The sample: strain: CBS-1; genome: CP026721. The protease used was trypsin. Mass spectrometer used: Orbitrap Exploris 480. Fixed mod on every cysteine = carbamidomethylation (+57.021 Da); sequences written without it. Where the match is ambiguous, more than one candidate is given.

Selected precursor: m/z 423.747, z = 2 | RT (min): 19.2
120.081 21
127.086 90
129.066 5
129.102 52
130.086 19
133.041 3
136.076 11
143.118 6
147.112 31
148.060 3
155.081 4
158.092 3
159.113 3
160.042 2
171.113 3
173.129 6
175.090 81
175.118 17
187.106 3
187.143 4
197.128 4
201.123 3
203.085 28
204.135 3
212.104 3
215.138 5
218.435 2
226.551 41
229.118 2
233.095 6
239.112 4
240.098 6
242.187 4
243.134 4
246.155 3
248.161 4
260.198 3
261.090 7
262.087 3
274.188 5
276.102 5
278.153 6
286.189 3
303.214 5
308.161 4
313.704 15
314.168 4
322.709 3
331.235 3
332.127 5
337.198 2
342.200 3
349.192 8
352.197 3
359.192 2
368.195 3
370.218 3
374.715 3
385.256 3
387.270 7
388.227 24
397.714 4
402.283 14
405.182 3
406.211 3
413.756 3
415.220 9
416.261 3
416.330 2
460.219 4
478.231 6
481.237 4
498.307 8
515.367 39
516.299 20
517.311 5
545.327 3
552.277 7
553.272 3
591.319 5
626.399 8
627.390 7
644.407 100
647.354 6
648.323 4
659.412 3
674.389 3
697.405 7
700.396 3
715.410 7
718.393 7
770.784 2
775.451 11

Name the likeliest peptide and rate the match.
AMELVRK [very high, 99%]

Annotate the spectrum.
129.102 y1-H2O | 130.086 y1-NH3 | 147.112 y1 | 175.090 a2 | 203.085 b2 | 215.138 internal EL-CO | 233.095 internal ME-CO | 243.134 internal EL | 261.090 internal ME | 286.189 y2-NH3 | 303.214 y2 | 313.704 y5-H2O^2 | 322.709 y5^2 | 332.127 b3 | 342.200 internal ELV | 385.256 y3-NH3 | 388.227 y6^2 | 402.283 y3 | 498.307 internal ELVR | 515.367 y4 | 626.399 y5-H2O | 627.390 y5-NH3 | 644.407 y5 | 775.451 y6

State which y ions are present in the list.
y1, y2, y3, y4, y5 and y6.

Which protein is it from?
DegV family protein (CBS1_01565, A0ABX5QQB1), residues 128 to 134.

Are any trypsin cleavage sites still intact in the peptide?
Yes, 1; the enzyme did not cut after R6.